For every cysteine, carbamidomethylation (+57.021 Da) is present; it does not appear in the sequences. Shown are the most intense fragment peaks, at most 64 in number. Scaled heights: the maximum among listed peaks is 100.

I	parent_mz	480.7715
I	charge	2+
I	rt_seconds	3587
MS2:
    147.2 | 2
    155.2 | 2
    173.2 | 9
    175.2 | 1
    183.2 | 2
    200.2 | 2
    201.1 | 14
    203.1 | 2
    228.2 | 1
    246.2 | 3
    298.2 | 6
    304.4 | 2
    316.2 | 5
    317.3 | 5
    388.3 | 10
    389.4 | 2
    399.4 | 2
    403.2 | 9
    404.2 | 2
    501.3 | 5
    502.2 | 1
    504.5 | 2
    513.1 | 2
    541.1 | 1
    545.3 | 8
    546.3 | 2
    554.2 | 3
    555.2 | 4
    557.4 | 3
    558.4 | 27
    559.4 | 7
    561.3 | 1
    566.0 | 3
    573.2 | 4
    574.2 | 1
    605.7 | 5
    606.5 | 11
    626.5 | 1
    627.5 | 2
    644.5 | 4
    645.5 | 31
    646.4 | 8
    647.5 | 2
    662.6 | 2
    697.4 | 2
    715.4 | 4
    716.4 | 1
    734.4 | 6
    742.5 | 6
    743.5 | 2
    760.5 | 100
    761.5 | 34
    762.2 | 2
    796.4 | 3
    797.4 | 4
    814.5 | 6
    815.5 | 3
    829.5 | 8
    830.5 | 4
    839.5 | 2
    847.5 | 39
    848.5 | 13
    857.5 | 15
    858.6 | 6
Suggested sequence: LSDSGLAAVK
Confidence in the match: 99%
Modifications: none
Calculated mass: 959.5288 Da
Explained intensity: 77%
Protein match: NADH-quinone oxidoreductase subunit E (B9G79_03940, A0A1Z3N5U1)
Position in protein: 4-13
Organism: Bdellovibrio bacteriovorus
Observed mass: 959.528 Da
Order taken from the database: none
Peak identities: 173.2: a2; 201.1: b2; 246.2: y2; 298.2: b3-H2O; 316.2: b3; 388.3: y4; 389.4: y4 M+1; 403.2: b4; 404.2: b4 M+1; 501.3: y5; 502.2: y5 M+1; 545.3: a6; 558.4: y6; 559.4: y6 M+1; 644.5: b7; 645.5: y7; 646.4: y7 M+1; 715.4: b8; 716.4: b8 M+1; 742.5: y8-H2O; 760.5: y8; 761.5: y8 M+1; 796.4: b9-H2O; 814.5: b9; 815.5: b9 M+1; 829.5: y9-H2O; 847.5: y9; 848.5: y9 M+1

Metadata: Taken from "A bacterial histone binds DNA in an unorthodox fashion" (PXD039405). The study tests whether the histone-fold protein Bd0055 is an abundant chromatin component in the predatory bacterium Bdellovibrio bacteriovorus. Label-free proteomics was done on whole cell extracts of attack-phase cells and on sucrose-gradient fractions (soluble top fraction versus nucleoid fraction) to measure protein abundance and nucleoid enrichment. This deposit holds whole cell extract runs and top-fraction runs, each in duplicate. Sample details: organism: Bdellovibrio bacteriovorus; material: cells; extract: sucrose gradient top fraction (soluble cytosolic proteins); method: LTQ Orbitrap Velos, CID, 120 min stepped gradient. Cleavage enzyme: trypsin. Precursor fragmentation: CID. MS2 resolution: low (0.5 m/z tolerance).